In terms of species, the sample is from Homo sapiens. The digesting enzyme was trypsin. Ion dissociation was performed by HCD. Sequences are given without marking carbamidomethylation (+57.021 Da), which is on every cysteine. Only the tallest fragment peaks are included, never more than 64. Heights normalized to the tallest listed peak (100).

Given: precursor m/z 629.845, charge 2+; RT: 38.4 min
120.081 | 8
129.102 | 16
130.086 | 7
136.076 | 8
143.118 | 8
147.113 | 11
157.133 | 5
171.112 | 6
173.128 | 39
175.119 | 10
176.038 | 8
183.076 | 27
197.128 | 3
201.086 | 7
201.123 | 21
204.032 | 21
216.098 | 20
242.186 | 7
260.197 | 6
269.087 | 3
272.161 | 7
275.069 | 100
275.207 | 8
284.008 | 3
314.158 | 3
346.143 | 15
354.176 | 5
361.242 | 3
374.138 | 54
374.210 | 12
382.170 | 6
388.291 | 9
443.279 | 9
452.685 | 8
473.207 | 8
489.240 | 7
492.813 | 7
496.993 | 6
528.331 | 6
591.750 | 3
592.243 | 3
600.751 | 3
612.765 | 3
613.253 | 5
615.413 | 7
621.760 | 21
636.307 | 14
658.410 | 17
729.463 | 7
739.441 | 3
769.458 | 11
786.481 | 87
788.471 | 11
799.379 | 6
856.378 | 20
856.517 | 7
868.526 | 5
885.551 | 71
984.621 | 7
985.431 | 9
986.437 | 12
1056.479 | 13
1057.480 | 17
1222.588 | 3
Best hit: [Carbamyl]-CAVVGNGGILKK
Match confidence: 0.90
Molecular formula: C53H95N17O16S; Theoretical neutral mass: 1257.6863 Da; Intensity explained: 30%; Protein's organism: Homo sapiens
Interpreted peaks: {"y1-H2O": 129.10, "y1-NH3": 130.09, "y1": 147.11, "y2": 275.21, "y3": 388.29, "y9^2": 443.28, "y10^2": 492.81, "y11^2": 528.33, "y6": 615.41, "y7": 729.46, "y8-NH3": 769.46, "y8": 786.48, "y9-NH3": 868.53, "y9": 885.55, "y10": 984.62}